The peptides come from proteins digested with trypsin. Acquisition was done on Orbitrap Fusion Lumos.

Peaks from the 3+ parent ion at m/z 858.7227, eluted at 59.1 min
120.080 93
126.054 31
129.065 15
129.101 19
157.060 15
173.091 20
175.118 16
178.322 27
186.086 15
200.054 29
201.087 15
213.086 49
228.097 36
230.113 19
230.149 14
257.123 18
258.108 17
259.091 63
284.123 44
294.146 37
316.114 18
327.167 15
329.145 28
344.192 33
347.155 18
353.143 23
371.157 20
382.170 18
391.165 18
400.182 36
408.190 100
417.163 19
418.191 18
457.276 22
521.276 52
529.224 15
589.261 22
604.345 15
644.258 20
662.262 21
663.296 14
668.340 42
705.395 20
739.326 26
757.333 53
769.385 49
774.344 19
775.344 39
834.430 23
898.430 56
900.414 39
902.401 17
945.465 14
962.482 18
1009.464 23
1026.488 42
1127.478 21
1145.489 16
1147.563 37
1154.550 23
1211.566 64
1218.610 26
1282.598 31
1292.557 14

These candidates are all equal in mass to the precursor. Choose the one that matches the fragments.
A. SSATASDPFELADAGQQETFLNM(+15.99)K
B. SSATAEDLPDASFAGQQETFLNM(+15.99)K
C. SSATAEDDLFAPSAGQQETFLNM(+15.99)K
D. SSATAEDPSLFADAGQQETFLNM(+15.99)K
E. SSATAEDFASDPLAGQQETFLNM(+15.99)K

Option B.

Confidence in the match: confident, 99%
Ions assigned:
m/z 120.080: Imm-F
m/z 129.065: internal-AG
m/z 129.101: y1-H2O+
m/z 157.060: b2-H2O+
m/z 173.091: internal-AT
m/z 186.086: internal-GQ
m/z 201.087: internal-AE
m/z 213.086: internal-PD
m/z 228.097: b3-H2O+
m/z 230.113: internal-QE-CO
m/z 230.149: y2-CH4SO+
m/z 257.123: internal-QQ
m/z 258.108: internal-QE
m/z 284.123: internal-PDA
m/z 294.146: y2+
m/z 316.114: internal-AED
m/z 329.145: b4-H2O+
m/z 344.192: y3-CH4SO+
m/z 347.155: b4+
m/z 371.157: internal-PDAS
m/z 391.165: y3-NH3+
m/z 400.182: b5-H2O+
m/z 408.190: y3+
m/z 418.191: b5+
m/z 457.276: y4-CH4SO+
m/z 521.276: y4+
m/z 529.224: b6-H2O+
m/z 589.261: internal-PDASFA
m/z 604.345: y5-CH4SO+
m/z 662.262: b7+
m/z 668.340: y5+
m/z 705.395: y6-CH4SO+
m/z 757.333: b8-H2O+
m/z 769.385: y6+
m/z 775.344: b8+
m/z 834.430: y7-CH4SO+
m/z 898.430: y7+
m/z 900.414: y16++
m/z 1009.464: y8-NH3+
m/z 1026.488: y8+
m/z 1127.478: b12-H2O+
m/z 1145.489: b12+
m/z 1147.563: y10-CH4SO+
m/z 1154.550: y9+
m/z 1211.566: y10+
m/z 1218.610: y11-CH4SO+
m/z 1282.598: y11+
m/z 1292.557: b13+